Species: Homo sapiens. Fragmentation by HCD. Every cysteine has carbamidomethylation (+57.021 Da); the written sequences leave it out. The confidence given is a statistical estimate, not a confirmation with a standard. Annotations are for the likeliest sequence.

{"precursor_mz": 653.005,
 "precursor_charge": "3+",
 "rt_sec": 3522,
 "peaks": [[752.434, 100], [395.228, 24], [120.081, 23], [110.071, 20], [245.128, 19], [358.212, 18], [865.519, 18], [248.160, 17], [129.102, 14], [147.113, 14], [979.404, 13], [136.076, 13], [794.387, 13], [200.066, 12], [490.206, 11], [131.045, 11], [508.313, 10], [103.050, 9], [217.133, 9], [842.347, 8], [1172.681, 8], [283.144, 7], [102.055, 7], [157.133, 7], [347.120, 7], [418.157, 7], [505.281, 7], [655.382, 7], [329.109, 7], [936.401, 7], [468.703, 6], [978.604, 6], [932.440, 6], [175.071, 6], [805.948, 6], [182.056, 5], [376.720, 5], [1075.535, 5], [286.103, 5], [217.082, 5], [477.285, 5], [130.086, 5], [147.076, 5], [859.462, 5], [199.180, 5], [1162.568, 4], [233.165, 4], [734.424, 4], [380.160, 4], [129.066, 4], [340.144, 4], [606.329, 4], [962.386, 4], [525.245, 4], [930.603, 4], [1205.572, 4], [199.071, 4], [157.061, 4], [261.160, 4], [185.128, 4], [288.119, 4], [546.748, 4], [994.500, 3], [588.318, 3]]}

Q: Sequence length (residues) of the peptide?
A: Residue count: 17.

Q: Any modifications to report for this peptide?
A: Yes, namely carbamylation on the N-terminus.

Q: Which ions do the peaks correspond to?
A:
ion	m/z
y6	752.43
y3	395.23
F immonium	120.08
H immonium	110.07
int. PF	245.13
int. IPF	358.21
y7	865.52
y2	248.16
y1-H2O	129.10
y1	147.11
b9	979.40
b2-H2O	200.07
b9²⁺	490.21
b1	131.05
y4	508.31
a1	103.05
int. PF-CO	217.13
b8	842.35
y10	1172.68
E immonium	102.06
b3	347.12
b4	418.16
int. PFIF	505.28
y5	655.38
b3-H2O	329.11
y8	978.60
y14²⁺	805.95
y6²⁺	376.72
int. SE	217.08
y1-NH3	130.09
int. FI-CO	233.17
y6-H2O	734.42
int. AMH	340.14
int. PFIFT	606.33
b11	1205.57
int. SE-H2O	199.07
int. FI	261.16
int. SEA	288.12
b10²⁺	546.75

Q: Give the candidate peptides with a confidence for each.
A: [+43.0058]-SSEAMHVGHLIPFIFTK (prob. 99%)

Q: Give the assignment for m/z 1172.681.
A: m/z 1172.681 represents y10, namely the last 10 residues (GHLIPFIFTK), charge 1+.

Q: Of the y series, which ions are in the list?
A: y1, y2, y3, y4, y5, y6, y7, y8, y10 and y14.